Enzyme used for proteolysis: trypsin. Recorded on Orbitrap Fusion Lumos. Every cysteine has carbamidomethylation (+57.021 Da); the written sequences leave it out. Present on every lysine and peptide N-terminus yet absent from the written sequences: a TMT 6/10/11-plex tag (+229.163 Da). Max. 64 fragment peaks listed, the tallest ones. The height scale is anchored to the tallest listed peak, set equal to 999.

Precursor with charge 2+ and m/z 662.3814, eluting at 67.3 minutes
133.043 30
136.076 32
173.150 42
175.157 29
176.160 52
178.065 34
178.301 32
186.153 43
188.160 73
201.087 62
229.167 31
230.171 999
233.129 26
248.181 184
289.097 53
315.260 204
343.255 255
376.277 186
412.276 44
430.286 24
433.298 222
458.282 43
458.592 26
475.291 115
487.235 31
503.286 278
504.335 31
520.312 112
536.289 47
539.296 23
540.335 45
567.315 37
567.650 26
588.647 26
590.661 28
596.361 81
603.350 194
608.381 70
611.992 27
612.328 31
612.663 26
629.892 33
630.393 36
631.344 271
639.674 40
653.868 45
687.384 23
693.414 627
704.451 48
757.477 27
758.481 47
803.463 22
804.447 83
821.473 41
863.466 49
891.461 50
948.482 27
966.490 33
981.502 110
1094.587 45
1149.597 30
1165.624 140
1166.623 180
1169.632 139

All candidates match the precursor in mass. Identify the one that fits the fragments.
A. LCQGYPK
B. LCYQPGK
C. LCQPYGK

C

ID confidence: 99%
Peak identities: 376.277: y1 +K; 433.298: y2 +G; 596.361: y3 +Y; 693.414: y4 +P; 821.473: y5 +Q; 981.502: y6 +C; 343.255: b1 +L; 503.286: b2 +C; 631.344: b3 +Q; 891.461: b5 +PY; 948.482: b6 +G; 804.447: y5-NH3; 315.260: a1; 475.291: a2; 603.350: a3; 863.466: a5; 653.868: p-NH3 2+; 289.097: int. CQ; 133.043: C(cam) immonium; 136.076: Y immonium; 230.171: intact tag